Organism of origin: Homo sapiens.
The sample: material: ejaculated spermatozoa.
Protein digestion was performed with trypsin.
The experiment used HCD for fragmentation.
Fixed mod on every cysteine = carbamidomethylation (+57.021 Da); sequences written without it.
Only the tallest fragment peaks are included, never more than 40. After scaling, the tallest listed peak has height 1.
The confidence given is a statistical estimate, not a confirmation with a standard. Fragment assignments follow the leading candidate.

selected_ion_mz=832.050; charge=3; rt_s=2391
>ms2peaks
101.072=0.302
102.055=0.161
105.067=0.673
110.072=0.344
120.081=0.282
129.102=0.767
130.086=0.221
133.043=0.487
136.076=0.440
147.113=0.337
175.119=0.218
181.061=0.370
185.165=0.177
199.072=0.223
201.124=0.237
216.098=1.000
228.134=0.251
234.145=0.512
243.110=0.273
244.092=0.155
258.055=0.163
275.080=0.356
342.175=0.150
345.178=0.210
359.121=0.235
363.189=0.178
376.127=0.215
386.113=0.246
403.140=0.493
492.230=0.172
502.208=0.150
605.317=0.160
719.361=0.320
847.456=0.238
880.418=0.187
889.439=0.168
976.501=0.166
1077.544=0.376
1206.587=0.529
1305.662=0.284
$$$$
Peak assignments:
- y1, 147.113
- y2, 234.145
- y3, 363.189
- y4, 492.230
- y5, 605.317
- y6, 719.361
- y7, 847.456
- y8, 976.501
- y9, 1077.544
- y10, 1206.587
- y11, 1305.662
- b2, 216.098
- b3, 376.127
- y1-H2O, 129.102
- y1-NH3, 130.086
- y3-H2O, 345.178
- y15-NH3(2+), 880.418
- b2-NH3, 199.072
- internal QV, 228.134
- internal NQ, 243.110
- internal QD, 244.092
- internal CN, 275.080
- internal NQV, 342.175
- internal QDD, 359.121
- internal QCN, 403.140
- internal CNQV, 502.208
- immonium Q, 101.072
- immonium E, 102.055
- immonium C(cam), 133.043
Sequence: SQCNQVQDDLVETEKNLEESK as its M+1 isotope
Match confidence: 0.55
Alternative assignments: SQCN[+0.9840]QVQDDLVETEKNLEESK [0.15]; SQCNQVQ[+0.9840]DDLVETEKNLEESK [0.10]; SQCNQ[+0.9840]VQDDLVETEKNLEESK [0.10]
From protein: Mitochondria-eating protein (SPATA18, Q8TC71) | Species: Homo sapiens | Neutral mass: 2493.128 Da (M+1 peak)